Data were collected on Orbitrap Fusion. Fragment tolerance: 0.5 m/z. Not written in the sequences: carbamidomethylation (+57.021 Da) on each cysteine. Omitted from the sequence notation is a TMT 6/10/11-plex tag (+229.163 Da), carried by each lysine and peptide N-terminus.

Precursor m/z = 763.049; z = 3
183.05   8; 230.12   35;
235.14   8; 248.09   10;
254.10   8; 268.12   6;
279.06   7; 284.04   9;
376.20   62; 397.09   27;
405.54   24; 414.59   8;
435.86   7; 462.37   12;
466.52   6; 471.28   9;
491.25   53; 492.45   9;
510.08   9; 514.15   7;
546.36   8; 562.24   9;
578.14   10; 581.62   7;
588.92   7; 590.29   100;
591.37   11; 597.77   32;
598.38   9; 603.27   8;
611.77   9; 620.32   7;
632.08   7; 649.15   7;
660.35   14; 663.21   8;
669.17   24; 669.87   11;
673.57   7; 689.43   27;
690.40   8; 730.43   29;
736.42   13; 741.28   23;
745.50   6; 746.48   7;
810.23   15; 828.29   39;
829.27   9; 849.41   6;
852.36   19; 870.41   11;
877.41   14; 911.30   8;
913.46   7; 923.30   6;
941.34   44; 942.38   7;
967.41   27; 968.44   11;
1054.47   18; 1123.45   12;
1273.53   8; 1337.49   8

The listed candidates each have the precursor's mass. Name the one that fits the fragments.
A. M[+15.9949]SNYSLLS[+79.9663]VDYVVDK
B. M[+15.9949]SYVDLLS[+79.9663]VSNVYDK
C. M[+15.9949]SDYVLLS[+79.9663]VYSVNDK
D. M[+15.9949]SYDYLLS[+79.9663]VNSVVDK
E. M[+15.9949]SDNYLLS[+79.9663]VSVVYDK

A

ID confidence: near certain, 99%
Interpreted peaks: y3 at 590.29, y1 at 376.20, y2 at 491.25, b6 at 941.34, b5 at 828.29, y6 at 967.41, y4 at 689.43, b10-H3PO4^2 at 669.17, b4 at 741.28, y5 at 852.36, b7 at 1054.47, b5-H2O at 810.23, b8-H3PO4 at 1123.45, y6 isotope at 968.44, y3 isotope at 591.37, b3 at 578.14, b8-H3PO4^2 at 562.24, b5 isotope at 829.27, b9-H3PO4^2 or b8^2 at 611.77, y2 isotope at 492.45, b6^2 at 471.28, b5^2 at 414.59, y4 isotope at 690.40, b6 isotope at 942.38, a6 at 913.46, b12^2 at 849.41, b6-H2O at 923.30